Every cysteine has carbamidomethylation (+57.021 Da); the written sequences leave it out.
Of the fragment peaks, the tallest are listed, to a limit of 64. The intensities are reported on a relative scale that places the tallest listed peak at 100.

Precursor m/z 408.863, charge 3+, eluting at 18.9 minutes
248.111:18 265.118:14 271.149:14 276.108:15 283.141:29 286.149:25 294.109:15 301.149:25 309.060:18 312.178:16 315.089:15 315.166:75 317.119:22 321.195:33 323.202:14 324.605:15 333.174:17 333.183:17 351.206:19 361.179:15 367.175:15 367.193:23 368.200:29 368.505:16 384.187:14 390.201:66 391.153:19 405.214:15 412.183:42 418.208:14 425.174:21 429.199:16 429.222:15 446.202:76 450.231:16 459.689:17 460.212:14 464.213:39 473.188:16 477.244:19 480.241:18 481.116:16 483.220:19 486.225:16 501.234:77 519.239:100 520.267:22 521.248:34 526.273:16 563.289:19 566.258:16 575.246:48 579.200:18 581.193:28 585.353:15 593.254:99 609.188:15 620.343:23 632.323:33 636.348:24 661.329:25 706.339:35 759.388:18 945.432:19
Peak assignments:
333.174: y3
390.201: y4
519.239: y5
632.323: y6
301.149: b3
464.213: b4
593.254: b5
706.339: b6
315.166: y3-H2O
283.141: b3-H2O
446.202: b4-H2O
575.246: b5-H2O
429.199: int(ELEG)
Likeliest peptide: N[+0.9840]GKYELEGEGK (confidence 99%)
Modifications: deamidation on N1
Molecular formula: C52H81N13O21
Calculated mass: 1223.5670 Da
Bonds covered: 6 of 10
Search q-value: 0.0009
Protein's organism: Caulobacter vibrioides

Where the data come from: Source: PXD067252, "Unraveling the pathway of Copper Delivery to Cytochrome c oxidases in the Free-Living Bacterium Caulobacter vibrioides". Material from Caulobacter vibrioides NA1000 was analysed. The sample: strain: NA1000; material: whole cells. The protein sample was treated with trypsin for digestion. Spectra from timsTOF Pro.